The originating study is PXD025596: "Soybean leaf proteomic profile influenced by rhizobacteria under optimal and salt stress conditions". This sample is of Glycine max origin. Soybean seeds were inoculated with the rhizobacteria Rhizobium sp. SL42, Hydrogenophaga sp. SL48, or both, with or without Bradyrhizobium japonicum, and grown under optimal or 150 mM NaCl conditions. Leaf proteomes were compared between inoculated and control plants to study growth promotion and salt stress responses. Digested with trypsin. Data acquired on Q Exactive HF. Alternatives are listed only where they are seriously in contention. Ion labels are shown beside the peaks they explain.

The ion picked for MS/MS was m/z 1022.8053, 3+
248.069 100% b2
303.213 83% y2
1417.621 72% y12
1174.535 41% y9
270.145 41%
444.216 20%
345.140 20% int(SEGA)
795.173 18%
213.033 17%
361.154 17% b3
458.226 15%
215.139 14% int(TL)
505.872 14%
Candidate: SC(+57.02)ISEGAIIEDTLLM(+15.99)GADYYETEADKR
Confidence: possible, 60%